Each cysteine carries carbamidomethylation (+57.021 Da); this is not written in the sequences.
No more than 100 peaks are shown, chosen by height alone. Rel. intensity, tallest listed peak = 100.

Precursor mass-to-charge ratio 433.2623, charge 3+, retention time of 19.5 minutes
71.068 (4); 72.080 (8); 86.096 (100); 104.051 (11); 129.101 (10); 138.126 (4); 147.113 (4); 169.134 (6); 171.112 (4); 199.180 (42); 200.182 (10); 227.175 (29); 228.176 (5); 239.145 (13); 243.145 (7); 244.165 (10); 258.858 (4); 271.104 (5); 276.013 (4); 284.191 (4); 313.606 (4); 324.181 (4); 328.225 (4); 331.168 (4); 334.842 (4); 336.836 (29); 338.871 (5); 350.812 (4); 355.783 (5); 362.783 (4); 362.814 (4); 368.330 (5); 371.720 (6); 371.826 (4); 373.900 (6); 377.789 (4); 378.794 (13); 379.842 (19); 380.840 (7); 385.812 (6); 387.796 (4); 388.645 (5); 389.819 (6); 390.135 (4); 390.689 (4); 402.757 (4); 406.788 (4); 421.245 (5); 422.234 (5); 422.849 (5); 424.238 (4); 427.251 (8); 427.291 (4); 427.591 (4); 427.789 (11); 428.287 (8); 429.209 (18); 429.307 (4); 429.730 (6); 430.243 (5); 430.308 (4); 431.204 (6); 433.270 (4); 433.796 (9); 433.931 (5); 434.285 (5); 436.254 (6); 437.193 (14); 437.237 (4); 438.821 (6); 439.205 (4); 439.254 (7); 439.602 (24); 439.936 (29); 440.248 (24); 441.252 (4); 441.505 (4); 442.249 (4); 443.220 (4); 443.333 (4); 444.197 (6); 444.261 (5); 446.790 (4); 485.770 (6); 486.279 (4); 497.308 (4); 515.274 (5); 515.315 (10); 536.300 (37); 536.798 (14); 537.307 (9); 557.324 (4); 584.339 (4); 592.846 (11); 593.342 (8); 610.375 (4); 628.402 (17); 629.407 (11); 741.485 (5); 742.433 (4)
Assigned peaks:
515.27,y4
742.43,y6
371.72,y6 2+
485.77,y8 2+
536.30,y9 2+
592.85,y10 2+
227.18,b2
328.23,b3
584.34,y10-NH3 2+
199.18,a2
427.25,parent-H2O 3+
427.59,parent-NH3 3+
440.25,int(DVKP)
72.08,imm(V)
86.10,imm(L/I)
200.18,a2 iso1
228.18,b2 iso1
441.25,int(DVKP) iso1
536.80,y9 2+ iso1
Ranking:
  ILTIDVKPGWR (good, 85%)
  none of these (speculative, 15%)
PTMs: none; Formula: C61H100N16O15; Monoisotopic mass: 1296.7554 Da; Precursor error: +7.4 ppm; Share of listed intensity explained: 37%; Source protein: DnaJ heat shock protein family (Hsp40) member B13 (DNAJB13, A0A9L0RWH8); Protein positions: 179-189; Taxon: Equus caballus; Observed mass: 1296.765 Da; Residues the ladder does not order: I4-D5, V6-K7, P8-R11

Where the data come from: The sample analysed here came from Equus caballus. Colloid-centrifuged sperm washed in PBS, lysed in urea/thiourea/C7Bz0 buffer, reduced with DTT, alkylated with IAA, trypsin digested; Agilent 1290 UHPLC on AdvanceBio Peptide Mapping column, Agilent 6550 Q-TOF, positive ESI, auto MS/MS. The sample: material: spermatozoa; method: UHPLC-Q-TOF MS/MS, positive mode. Digestion was done with trypsin. The experiment used CID for fragmentation.